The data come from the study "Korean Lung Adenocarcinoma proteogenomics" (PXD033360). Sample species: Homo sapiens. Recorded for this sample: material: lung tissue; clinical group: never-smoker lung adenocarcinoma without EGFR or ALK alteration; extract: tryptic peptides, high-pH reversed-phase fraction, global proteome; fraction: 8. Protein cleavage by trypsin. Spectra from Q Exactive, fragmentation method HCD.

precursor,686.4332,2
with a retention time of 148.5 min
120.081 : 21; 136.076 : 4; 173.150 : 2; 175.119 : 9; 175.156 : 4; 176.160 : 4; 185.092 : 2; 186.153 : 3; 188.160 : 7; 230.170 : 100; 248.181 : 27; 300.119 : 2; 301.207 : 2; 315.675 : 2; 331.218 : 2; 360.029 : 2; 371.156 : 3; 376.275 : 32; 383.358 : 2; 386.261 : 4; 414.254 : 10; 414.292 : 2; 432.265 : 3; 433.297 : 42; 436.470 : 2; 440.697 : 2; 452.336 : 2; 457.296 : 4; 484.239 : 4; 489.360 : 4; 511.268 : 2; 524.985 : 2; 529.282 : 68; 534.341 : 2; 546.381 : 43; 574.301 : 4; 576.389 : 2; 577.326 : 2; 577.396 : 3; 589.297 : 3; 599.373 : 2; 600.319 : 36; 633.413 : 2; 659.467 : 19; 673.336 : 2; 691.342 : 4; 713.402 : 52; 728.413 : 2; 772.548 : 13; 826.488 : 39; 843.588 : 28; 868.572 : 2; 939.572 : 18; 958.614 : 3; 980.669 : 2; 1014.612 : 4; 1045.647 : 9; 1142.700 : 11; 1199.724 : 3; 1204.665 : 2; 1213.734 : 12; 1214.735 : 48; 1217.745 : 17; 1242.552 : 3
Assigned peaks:
  230.170 tag ion
  376.275 y1
  386.261 a2
  414.254 b2
  433.297 y2
  511.268 b3-H2O
  529.282 b3
  546.381 y3
  600.319 b4
  659.467 y4
  713.402 b5
  772.548 y5
  826.488 b6
  843.588 y6
  939.572 b7
  958.614 y7
  1045.647 y8
Possible peptides:
* [+229.1629]-PSDALILGK[+229.1629] (confident, 99%)
Molecular formula: C57[13C]8H112N12[15N]2O17
Calculated monoisotopic mass: 1370.8539 Da
Error: -1.5 ppm
Explained intensity: 67%
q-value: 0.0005
Precursor neutral mass: 1370.852 Da
Order taken from the database: none